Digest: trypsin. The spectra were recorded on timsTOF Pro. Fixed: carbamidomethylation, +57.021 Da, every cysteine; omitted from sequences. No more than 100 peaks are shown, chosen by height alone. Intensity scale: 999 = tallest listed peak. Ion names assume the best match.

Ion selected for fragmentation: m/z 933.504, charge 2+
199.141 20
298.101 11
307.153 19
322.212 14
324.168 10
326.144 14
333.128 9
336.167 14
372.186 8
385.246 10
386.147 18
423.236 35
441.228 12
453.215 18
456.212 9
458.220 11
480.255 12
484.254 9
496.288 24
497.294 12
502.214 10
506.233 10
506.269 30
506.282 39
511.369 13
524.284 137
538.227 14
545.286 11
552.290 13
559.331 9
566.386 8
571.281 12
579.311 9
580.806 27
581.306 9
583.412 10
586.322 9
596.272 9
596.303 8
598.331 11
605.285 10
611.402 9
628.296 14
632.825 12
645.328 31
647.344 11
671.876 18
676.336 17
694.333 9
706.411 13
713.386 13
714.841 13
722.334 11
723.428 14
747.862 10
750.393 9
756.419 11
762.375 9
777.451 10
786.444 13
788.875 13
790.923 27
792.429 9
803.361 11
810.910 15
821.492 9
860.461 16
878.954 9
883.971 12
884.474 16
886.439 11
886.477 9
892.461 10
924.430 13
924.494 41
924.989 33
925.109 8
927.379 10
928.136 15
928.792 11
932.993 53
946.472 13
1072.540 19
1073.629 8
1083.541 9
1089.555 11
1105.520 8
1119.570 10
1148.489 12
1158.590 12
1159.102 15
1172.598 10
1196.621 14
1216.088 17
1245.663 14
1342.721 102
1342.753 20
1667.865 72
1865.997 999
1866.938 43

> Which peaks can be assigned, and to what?
706.411,y6
777.451,y7 +A
1245.663,y11
1342.721,y12 +P
671.876,y12^2
790.923,y14^2 +HT
1667.865,y15 +S
883.971,y16^2 +V
199.141,b2 +VV
423.236,b4 +SH
524.284,b5 +T
1089.555,b10
545.286,b10^2
580.806,b11^2 +A
860.461,b16^2
713.386,y13-H2O^2
506.269,b5-H2O
645.328,b12-H2O^2
496.288,a5
924.494,p-H2O^2
1865.997,p
324.168,int. VSH
326.144,int. SHT
336.167,int. HTP
497.294,a5 M+1
581.306,b11^2 M+1
884.474,y16^2 M+1
924.989,p-H2O^2 M+1

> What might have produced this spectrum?
VVSHTPPELEAFDALIK
Chance of being right: 99%

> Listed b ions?
b2, b4, b5, b10, b11 and b16.